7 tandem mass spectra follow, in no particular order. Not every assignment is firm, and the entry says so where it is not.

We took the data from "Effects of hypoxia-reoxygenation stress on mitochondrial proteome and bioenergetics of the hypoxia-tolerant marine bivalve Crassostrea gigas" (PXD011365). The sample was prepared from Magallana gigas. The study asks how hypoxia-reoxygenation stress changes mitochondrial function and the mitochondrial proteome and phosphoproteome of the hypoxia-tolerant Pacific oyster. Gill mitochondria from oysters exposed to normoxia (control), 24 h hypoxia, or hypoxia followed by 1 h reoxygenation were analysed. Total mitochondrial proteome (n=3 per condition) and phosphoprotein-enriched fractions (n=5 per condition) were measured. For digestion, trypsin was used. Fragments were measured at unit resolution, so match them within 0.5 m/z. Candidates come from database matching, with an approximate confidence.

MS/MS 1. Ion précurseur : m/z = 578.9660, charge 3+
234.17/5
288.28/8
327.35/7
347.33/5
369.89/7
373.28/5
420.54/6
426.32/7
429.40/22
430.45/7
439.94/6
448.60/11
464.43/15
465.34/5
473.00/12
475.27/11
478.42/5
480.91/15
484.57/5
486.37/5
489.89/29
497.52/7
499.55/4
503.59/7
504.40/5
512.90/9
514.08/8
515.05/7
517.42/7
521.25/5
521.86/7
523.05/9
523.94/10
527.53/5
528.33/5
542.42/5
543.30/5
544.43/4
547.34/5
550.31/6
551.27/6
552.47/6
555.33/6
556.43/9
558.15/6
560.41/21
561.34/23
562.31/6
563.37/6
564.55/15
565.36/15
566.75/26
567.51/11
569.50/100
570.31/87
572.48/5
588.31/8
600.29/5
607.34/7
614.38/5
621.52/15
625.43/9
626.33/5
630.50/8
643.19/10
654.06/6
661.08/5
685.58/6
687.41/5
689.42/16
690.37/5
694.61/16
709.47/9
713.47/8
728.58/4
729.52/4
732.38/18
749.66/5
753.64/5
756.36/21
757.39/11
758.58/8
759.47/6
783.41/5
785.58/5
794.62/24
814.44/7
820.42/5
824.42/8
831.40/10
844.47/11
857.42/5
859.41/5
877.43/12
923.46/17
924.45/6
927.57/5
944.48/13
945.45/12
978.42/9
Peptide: RVANDSITGMTLQEAK isolated at M+1
Posterior probability: 99%
Modified residues: none | Calculated mass: 1732.8778 Da | Order taken from the database: R1-A3, N4-D5, E14-A15
Matched peaks: 347.33 (y3), 475.27 (y4), 588.31 (y5), 689.42 (y6), 820.42 (y7), 877.43 (y8), 978.42 (y9), 489.89 (y9(2+)), 327.35 (b3), 556.43 (b5), 643.19 (b6), 756.36 (b7), 857.42 (b8), 429.40 (b8(2+)), 630.50 (b12(2+)), 694.61 (b13(2+)), 794.62 (b15(2+)), 621.52 (b12-H2O(2+)), 690.37 (y6+i), 757.39 (b7+i)

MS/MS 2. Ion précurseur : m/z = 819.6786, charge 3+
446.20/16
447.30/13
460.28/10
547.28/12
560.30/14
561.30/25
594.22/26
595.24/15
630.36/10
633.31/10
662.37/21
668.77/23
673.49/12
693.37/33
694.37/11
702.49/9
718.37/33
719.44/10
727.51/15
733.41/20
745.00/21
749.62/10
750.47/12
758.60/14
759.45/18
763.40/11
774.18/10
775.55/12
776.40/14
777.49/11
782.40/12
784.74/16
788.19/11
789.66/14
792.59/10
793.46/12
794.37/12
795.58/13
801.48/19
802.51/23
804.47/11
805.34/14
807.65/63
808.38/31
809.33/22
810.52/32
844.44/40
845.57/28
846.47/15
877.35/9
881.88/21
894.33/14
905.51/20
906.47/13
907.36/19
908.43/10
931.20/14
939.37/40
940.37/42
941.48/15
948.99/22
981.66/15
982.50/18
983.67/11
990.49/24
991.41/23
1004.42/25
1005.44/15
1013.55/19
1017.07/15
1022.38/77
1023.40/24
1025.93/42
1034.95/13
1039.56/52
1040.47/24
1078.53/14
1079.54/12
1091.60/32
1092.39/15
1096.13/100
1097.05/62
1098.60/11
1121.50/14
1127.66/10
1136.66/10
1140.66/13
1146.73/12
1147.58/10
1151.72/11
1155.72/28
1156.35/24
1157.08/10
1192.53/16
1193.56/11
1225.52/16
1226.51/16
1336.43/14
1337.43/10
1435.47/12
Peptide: NADMSEDMQQDAVDC[+71.0371]ATTALEK
Posterior probability: 70%
Matched peaks: 460.28 (y4), 561.30 (y5), 662.37 (y6), 733.41 (y7), 907.36 (y8), 1121.50 (y10), 1192.53 (y11), 782.40 (y14(2+)), 905.51 (y16(2+)), 1013.55 (y18(2+)), 1136.66 (y20(2+)), 894.33 (b8), 633.31 (b11(2+)), 1336.43 (b12), 668.77 (b12(2+)), 948.99 (b17(2+)), 1034.95 (b19(2+)), 1091.60 (b20(2+)), 1025.93 (b19-H2O(2+)), 718.37 (y13(2+) or b13(2+)), 1022.38 (y9 or b9), 1435.47 (b13 or y13), 908.43 (y8+i), 1193.56 (y11+i), 1337.43 (b12+i)

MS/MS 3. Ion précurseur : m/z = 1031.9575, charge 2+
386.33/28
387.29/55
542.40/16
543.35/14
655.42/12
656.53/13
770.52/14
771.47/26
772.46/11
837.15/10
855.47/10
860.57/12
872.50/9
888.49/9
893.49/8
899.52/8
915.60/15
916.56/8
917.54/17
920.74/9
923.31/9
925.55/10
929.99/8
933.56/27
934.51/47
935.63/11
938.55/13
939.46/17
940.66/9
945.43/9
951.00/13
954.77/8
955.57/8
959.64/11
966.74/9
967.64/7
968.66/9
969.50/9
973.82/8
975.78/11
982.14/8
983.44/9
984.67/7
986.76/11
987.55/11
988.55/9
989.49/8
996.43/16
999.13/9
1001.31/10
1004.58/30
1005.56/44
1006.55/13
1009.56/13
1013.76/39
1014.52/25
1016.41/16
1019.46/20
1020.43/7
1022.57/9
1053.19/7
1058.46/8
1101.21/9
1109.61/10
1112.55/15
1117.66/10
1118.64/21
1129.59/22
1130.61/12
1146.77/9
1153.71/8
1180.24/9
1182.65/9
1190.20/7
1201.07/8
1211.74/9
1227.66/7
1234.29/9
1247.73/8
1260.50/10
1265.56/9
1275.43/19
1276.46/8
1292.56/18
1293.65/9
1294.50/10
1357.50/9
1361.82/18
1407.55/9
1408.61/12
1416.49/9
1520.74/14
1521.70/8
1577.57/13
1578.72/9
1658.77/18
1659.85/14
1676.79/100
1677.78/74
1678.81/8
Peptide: YYDEMNELAYDLGVPN[+0.9840]R
Posterior probability: 95%
Modified residues: deamidation on N16 | Calculated mass: 2061.8990 Da | Order taken from the database: Y1-M5, G13-V14, P15-R17
Matched peaks: 387.29 (y3), 543.35 (y5), 656.53 (y6), 771.47 (y7), 934.51 (y8), 1005.56 (y9), 1118.64 (y10), 1247.73 (y11), 1361.82 (y12), 945.43 (b7), 1058.46 (b8), 1129.59 (b9), 1292.56 (b10), 1407.55 (b11), 1520.74 (b12), 1676.79 (b14), 987.55 (y9-H2O), 1112.55 (b9-NH3), 1658.77 (b14-H2O), 772.46 (y7+i), 935.63 (y8+i), 1006.55 (y9+i), 1130.61 (b9+i), 1293.65 (b10+i), 1521.70 (b12+i), 1659.85 (b14-H2O+i), 1677.78 (b14+i)

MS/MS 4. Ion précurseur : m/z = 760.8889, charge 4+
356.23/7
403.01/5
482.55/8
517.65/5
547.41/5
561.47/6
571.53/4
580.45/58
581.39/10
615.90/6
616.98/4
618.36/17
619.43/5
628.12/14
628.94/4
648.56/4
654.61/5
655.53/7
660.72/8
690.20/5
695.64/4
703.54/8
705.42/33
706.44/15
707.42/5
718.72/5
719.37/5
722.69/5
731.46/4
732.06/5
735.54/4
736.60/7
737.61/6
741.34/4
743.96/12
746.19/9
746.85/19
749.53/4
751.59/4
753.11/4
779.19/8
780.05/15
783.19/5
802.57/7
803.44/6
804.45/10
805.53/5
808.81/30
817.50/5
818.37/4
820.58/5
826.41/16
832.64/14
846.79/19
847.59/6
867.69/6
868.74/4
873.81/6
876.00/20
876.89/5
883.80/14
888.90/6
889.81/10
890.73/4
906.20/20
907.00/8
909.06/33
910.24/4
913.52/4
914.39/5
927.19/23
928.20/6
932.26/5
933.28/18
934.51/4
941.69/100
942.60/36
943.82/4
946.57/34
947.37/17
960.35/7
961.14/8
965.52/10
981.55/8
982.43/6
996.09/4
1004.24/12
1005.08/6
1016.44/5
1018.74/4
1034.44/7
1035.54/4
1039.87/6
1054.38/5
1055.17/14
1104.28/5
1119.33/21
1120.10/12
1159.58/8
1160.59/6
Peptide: N[+0.9840]GKPHISVEASGEEKVFAPEEVSAMVLGK
Posterior probability: 80%
Matched peaks: 547.41 (y5), 618.36 (y6), 705.42 (y7), 804.45 (y8), 580.45 (y11(2+)), 1004.24 (y19(2+)), 482.55 (b9(2+)), 1034.44 (b10), 832.64 (b16(2+)), 906.20 (b17(2+)), 941.69 (b18(2+)), 628.12 (b18(3+)), 1119.33 (b21(2+)), 909.06 (b26(3+)), 946.57 (b27(3+)), 876.00 (b25(3+) or y25-H2O(3+)), 933.28 (y9 or b18-NH3(2+)), 619.43 (y6+i), 706.44 (y7+i), 805.53 (y8+i), 1035.54 (b10+i)

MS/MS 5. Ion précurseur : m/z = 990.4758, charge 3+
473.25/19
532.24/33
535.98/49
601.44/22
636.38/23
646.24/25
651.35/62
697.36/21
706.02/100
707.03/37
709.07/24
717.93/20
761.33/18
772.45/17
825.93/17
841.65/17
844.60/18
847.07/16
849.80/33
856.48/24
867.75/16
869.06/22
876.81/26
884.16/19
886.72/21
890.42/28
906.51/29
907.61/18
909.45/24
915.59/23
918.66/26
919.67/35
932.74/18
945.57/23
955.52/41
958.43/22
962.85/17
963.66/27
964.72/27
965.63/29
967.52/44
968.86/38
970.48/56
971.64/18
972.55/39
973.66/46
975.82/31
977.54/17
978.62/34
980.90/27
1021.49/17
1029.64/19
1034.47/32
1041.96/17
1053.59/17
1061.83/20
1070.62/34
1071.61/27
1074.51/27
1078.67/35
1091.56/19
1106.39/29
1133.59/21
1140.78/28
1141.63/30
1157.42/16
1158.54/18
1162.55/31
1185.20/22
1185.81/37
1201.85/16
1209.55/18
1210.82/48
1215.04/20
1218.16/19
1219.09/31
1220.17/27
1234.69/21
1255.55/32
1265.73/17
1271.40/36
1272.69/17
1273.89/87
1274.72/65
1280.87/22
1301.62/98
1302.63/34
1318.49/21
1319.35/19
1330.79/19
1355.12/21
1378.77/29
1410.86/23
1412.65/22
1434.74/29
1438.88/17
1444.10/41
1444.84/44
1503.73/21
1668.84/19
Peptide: IMNELSAN[+0.9840]GVQIYSFPIDDETVAEANK
Posterior probability: 70%
Other contenders: IMNELSANGVQ[+0.9840]IYSFPIDDETVAEANK - 15%
Matched peaks for the leading candidate: 532.24 (y5), 1091.56 (y10), 1301.62 (y12), 651.35 (y12(2+)), 849.80 (y15(2+)), 906.51 (y16(2+)), 970.48 (y17(2+)), 1106.39 (y20(2+)), 1141.63 (y21(2+)), 1185.20 (y22(2+)), 601.44 (b5), 1158.54 (b11), 1434.74 (b13), 717.93 (b13(2+)), 761.33 (b14(2+)), 1668.84 (b15), 1255.55 (b23(2+)), 1355.12 (b25(2+)), 958.43 (y9-H2O), 709.07 (b13-H2O(2+)), 1210.82 (b22-H2O(2+)), 1302.63 (y12+i)

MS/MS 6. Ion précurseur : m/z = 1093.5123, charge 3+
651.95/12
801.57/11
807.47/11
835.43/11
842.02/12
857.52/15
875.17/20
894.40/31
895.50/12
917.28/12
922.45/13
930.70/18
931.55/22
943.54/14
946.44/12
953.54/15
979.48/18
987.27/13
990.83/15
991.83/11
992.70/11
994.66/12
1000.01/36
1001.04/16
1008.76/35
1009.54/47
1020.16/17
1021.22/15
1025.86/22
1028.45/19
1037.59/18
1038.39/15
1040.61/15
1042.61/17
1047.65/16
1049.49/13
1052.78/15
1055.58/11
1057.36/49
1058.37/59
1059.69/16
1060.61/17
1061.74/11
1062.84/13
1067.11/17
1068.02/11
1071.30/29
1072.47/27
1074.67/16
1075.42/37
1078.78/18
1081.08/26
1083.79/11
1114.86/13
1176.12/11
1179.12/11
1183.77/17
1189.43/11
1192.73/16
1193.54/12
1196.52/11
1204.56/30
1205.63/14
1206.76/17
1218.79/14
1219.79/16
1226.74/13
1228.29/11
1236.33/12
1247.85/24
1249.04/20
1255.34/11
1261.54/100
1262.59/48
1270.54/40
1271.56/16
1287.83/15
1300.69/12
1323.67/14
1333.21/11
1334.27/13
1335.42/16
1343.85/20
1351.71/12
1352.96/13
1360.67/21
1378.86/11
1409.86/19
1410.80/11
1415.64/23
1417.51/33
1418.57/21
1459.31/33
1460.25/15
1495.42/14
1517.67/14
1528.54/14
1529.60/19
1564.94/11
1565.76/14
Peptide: LGEAHSQTEM[+15.9949]SDLIGQFGVGFYSSFLVADR isolated at M+1
Posterior probability: 65%
Other contenders: LGEAHSQTEM[+15.9949]SDLIGQ[+0.9840]FGVGFYSSFLVADR - 15%
Matched peaks for the leading candidate: 807.47 (y7), 894.40 (y8), 1057.36 (y9), 1204.56 (y10), 1261.54 (y11), 1360.67 (y12), 1417.51 (y13), 651.95 (b12(2+)), 1415.64 (b13), 857.52 (b16(2+)), 1008.76 (b19(2+)), 1192.73 (b22(2+)), 1409.86 (b26(2+)), 1459.31 (b27(2+)), 1000.01 (b19-H2O(2+)), 1270.54 (b24-H2O(2+)), 895.50 (y8+i), 1205.63 (y10+i), 1262.59 (y11+i), 1418.57 (y13+i)

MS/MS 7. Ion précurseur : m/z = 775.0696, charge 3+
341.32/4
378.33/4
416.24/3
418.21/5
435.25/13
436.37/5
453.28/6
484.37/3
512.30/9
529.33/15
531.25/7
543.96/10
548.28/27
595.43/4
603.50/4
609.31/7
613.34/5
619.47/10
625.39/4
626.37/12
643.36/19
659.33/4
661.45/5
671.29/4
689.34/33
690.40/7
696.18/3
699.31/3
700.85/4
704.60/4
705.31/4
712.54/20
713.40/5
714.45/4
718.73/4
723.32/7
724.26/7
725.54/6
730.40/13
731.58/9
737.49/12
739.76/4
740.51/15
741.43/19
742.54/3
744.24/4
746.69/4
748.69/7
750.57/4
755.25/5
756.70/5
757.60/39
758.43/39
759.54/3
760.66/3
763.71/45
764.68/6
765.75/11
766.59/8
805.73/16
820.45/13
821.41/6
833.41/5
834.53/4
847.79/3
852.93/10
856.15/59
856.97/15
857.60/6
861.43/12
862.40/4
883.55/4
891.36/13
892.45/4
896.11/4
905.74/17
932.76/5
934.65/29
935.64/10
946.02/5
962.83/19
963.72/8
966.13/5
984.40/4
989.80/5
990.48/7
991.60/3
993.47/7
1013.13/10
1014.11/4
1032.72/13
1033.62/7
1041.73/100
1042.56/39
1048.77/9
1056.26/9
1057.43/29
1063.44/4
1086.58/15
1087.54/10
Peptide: LQGTNVTAN[+0.9840]SLHPGVVDTELTR
Posterior probability: 95%
Modified residues: deamidation on N9 | Calculated mass: 2322.1816 Da | Order taken from the database: L1-Q2, A8-N9, S10-H12, P13-V15, V16-D17, T18-R22
Matched peaks: 833.41 (y7), 1086.58 (y10), 543.96 (y10(2+)), 712.54 (y13(2+)), 805.73 (y15(2+)), 856.15 (y16(2+)), 905.74 (y17(2+)), 962.83 (y18(2+)), 1013.13 (y19(2+)), 1041.73 (y20(2+)), 613.34 (b6), 852.93 (b17(2+)), 619.47 (y5 or b12(2+)), 1087.54 (y10+i)